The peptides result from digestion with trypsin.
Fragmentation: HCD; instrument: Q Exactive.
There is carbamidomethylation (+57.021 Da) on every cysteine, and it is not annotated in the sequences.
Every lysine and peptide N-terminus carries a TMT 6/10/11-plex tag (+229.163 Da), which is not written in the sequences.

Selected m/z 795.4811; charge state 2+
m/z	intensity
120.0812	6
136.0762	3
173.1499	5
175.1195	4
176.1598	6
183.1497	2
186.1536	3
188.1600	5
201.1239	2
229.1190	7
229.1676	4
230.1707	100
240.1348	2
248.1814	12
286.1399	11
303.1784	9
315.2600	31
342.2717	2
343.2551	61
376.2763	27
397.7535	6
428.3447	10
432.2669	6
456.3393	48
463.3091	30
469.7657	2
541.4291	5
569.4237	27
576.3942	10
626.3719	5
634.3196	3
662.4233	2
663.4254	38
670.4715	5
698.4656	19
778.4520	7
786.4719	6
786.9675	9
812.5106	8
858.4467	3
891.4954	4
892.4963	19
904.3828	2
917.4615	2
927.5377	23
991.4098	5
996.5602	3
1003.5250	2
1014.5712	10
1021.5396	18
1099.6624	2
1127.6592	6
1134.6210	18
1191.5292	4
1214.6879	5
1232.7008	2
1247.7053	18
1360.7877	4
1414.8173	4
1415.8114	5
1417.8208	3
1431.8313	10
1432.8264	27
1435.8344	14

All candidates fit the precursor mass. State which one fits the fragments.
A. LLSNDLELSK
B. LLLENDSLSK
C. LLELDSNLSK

LLLENDSLSK (B). Ion matches (b and y): 10 for A, 18 for B and 12 for C.

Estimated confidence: confident
Ions assigned: 230.1707 (intact tag); 343.2551 (b1); 456.3393 (b2); 663.4254 (y4); 315.2600 (a1); 463.3091 (y2); 376.2763 (y1); 569.4237 (b3); 927.5377 (b6); 698.4656 (b4); 892.4963 (y6); 1247.7053 (y9); 1021.5396 (y7); 1134.6210 (y8); 576.3942 (y3); 1014.5712 (b7); 428.3447 (a2); 786.9675 (parent-NH3²⁺); 812.5106 (b5); 778.4520 (y5); 1127.6592 (b8); 786.4719 (parent-H2O²⁺); 1214.6879 (b9); 670.4715 (a4); 541.4291 (a3); 996.5602 (b7-H2O); 201.1239 (int. SL); 1099.6624 (a8); 1003.5250 (y7-H2O)